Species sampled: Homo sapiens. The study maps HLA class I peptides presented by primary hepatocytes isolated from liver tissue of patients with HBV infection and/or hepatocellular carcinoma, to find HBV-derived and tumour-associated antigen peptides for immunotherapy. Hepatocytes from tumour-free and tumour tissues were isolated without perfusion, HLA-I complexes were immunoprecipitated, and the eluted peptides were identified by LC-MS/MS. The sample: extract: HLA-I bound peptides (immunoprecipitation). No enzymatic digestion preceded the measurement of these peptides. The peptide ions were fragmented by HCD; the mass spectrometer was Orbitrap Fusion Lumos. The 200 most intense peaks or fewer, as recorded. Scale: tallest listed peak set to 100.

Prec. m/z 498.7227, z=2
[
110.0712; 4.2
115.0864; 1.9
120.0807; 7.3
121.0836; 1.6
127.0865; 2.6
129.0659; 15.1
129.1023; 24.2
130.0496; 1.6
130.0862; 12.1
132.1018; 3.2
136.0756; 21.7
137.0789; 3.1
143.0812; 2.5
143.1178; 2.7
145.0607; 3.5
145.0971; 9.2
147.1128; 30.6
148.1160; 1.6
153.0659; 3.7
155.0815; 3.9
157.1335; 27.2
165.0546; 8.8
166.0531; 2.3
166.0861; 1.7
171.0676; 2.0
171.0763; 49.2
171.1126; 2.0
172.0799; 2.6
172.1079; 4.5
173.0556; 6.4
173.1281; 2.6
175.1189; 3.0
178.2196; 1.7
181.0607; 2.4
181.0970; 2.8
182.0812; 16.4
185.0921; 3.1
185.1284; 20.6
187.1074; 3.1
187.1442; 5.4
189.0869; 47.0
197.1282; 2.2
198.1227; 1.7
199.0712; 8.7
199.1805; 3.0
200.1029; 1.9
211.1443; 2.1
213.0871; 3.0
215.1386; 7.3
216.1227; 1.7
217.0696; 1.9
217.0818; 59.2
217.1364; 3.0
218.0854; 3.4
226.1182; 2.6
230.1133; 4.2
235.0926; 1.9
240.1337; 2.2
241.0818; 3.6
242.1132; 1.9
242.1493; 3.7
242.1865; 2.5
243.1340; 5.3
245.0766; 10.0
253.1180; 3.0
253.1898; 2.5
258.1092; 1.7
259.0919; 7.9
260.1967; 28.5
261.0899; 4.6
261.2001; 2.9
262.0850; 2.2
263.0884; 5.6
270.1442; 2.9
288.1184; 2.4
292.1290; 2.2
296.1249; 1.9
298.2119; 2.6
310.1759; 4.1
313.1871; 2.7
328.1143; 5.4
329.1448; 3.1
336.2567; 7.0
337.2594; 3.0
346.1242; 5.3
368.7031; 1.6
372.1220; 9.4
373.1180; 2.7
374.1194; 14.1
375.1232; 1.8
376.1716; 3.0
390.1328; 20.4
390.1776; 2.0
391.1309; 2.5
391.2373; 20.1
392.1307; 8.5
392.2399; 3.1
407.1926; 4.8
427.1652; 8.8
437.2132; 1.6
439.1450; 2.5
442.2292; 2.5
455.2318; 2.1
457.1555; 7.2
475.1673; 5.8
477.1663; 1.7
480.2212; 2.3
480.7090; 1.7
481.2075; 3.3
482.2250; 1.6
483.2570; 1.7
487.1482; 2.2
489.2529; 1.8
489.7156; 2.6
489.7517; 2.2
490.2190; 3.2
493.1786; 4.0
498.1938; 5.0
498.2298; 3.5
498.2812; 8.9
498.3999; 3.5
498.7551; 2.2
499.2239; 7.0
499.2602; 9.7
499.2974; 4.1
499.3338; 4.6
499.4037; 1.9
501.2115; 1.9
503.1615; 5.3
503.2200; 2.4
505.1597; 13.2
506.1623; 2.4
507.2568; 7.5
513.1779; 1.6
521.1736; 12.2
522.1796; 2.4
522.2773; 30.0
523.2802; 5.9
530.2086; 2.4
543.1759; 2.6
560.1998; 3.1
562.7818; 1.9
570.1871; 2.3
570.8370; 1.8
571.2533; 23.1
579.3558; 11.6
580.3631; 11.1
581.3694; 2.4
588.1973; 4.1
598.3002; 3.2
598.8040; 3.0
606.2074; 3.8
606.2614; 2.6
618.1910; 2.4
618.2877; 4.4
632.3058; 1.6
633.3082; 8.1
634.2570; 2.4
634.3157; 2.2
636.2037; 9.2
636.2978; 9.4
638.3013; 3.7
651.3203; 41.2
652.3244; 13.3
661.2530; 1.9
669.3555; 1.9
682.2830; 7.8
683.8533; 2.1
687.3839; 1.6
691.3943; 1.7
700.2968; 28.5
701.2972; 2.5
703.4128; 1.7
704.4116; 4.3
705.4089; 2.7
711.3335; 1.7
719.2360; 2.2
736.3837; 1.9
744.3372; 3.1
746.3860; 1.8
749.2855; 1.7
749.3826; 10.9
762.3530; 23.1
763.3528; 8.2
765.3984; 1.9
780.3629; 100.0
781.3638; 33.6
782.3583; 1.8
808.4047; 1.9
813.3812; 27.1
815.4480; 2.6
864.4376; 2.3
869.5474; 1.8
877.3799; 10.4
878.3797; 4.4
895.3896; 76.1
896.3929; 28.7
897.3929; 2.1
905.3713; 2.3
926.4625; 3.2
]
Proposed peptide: TDEEMMIK
Confidence in the match: 0.99
Chemical formula: C40H69N9O16S2; Monoisotopic mass: 995.4304 Da; Explained intensity: 53%; Organism: Homo sapiens; Precursor neutral mass: 995.431 Da; Residues whose order the peaks leave open: none
Fragment matches: 147.1128 is y1; 260.1967 is y2; 391.2373 is y3; 522.2773 is y4; 651.3203 is y5; 780.3629 is y6; 895.3896 is y7; 217.0818 is b2; 346.1242 is b3; 475.1673 is b4; 606.2074 is b5; 129.1023 is y1-H2O; 130.0862 is y1-NH3; 242.1865 is y2-H2O; 633.3082 is y5-H2O; 762.3530 is y6-H2O; 877.3799 is y7-H2O; 199.0712 is b2-H2O; 328.1143 is b3-H2O; 457.1555 is b4-H2O; 588.1973 is b5-H2O; 719.2360 is b6-H2O; 189.0869 is a2; 489.7156 is precursor-H2O^2+; 235.0926 is int(MM-CO); 241.0818 is int(EE-H2O); 245.0766 is int(DE); 259.0919 is int(EE); 261.0899 is int(EM); 263.0884 is int(MM); 372.1220 is int(EEM-H2O); 374.1194 is int(DEE); 376.1716 is int(MMI); 390.1328 is int(EEM); 392.1307 is int(EMM); 505.1597 is int(DEEM); 521.1736 is int(EEMM); 148.1160 is y1 13C; 218.0854 is b2 13C; 261.2001 is y2 13C; 375.1232 is int(DEE) 13C; 392.2399 is y3 13C; 490.2190 is precursor-H2O^2+ 13C; 506.1623 is int(DEEM) 13C; 522.1796 is int(EEMM) 13C; 523.2802 is y4 13C; 634.3157 is y5-H2O 13C; 652.3244 is y5 13C; 763.3528 is y6-H2O 13C; 781.3638 is y6 13C; 878.3797 is y7-H2O 13C; 896.3929 is y7 13C; 897.3929 is y7 13C2
Likely co-fragmented peptide: ALIEGGM[+15.9949]KY (2+), giving 182.0812 is y1; 185.1284 is b2; 298.2119 is b3; 310.1759 is y2; 571.2533 is y5; 700.2968 is y6; 813.3812 is y7; 926.4625 is y8